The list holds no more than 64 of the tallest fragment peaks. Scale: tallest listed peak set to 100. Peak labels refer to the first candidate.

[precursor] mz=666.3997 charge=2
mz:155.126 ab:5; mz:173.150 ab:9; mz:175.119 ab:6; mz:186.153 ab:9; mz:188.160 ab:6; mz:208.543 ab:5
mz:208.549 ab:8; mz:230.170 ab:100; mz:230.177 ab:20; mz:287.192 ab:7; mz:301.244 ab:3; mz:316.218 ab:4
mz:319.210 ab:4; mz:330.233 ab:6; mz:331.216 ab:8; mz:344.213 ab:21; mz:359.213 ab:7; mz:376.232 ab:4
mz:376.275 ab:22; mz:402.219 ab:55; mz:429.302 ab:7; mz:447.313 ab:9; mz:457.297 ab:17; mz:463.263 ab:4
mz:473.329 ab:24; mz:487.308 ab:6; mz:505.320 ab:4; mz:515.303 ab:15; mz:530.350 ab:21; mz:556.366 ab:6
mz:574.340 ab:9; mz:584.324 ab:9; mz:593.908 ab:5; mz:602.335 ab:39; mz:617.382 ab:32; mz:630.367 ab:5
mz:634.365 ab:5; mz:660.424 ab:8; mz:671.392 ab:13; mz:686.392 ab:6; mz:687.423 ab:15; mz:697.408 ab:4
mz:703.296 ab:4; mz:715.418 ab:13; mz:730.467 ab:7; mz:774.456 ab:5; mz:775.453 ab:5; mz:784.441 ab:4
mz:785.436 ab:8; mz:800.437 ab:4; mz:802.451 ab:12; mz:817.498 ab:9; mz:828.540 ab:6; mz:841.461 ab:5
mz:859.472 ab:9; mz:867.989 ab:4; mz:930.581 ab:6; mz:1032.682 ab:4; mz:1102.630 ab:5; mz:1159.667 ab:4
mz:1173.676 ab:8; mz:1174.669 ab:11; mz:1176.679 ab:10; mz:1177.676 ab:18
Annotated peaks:
mz,ion
230.170,tag ion
402.219,b(2)
602.335,b(4)
617.382,y(4)
473.329,y(2)
376.275,y(1)
530.350,y(3)
515.303,b(3)
687.423,a(5)
715.418,b(5)
802.451,b(6)
817.498,y(6)
859.472,b(7)
584.324,b(4)-H2O
574.340,a(4)
730.467,y(5)
287.192,b(1)
930.581,y(7)
487.308,a(3)
774.456,a(6)
775.453,a(6) M+1
841.461,b(7)-H2O
784.441,b(6)-H2O
697.408,b(5)-H2O
Matches:
1. (tmt)-GDISISGPK(tmt) (99%)
Modified residues: a TMT 6/10/11-plex tag on the N-terminus and a TMT 6/10/11-plex tag on K9
Chemical formula: C53[13C]8H104N12[15N]2O18
Error: -1.0 ppm
Cleavages seen: 8 of 8
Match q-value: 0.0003
Protein's organism: Homo sapiens

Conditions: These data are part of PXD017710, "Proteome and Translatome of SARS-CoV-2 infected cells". Sample organism: Homo sapiens. The sample: run type: fraction series; material: cells; fraction: 4. The proteins had been digested by trypsin. Tandem mass spectra were obtained on Q Exactive HF by means of HCD fragmentation.